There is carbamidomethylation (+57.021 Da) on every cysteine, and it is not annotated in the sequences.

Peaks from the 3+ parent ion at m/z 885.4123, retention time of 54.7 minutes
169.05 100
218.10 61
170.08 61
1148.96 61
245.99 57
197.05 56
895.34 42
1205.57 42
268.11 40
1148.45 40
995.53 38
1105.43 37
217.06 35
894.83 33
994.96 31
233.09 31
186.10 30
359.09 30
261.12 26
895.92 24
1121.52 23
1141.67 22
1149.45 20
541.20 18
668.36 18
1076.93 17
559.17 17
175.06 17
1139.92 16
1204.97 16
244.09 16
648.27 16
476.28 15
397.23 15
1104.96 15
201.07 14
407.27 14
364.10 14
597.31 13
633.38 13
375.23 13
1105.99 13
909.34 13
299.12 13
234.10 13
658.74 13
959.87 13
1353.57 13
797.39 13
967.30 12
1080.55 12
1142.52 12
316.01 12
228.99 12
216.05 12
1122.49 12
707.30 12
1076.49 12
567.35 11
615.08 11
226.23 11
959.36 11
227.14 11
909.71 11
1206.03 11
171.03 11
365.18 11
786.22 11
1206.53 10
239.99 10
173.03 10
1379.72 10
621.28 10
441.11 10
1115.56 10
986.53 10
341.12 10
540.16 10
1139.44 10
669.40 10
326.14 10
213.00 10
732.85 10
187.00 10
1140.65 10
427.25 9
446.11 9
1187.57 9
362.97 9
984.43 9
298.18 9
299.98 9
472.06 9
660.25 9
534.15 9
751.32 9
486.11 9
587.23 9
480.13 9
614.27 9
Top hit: NMLSGYAEPAHINDFMFEQQRR (high)
Molecular formula: C115H172N34O35S2; Theoretical neutral mass: 2653.2166 Da; Precursor mass error: -0.6 ppm; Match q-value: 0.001; Species: Homo sapiens; Order not shown by the fragments: N1-M2, P9-D14, F15-E18, Q19-R21
Annotated peaks:
  175.06 y1
  218.10 a2
  245.99 b2
  341.12 b3-H2O
  359.09 b3
  446.11 b4
  587.23 y4
  648.27 b6-H2O
  895.34 y14^2
  959.87 y15^2
  994.96 y16^2
  1076.49 y17^2
  1105.43 y18^2
  1141.67 y8
  1142.52 y8 iso1
  1148.96 y19^2
  1205.57 y20^2
  1353.57 y10-NH3

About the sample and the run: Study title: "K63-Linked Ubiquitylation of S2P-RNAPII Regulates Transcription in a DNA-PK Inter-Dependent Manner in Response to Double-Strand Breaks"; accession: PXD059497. Sample organism: Homo sapiens. Sample conditions: strain: U2OS; material: cell lysate immunoprecipitate; treatment: untreated control; antibody: control IgG; extract: immunoprecipitation, on-bead digestion. Digested with trypsin. Which instrument and fragmentation? Orbitrap Fusion Lumos and HCD. Fragment masses are of low resolution, good to about 0.5 m/z.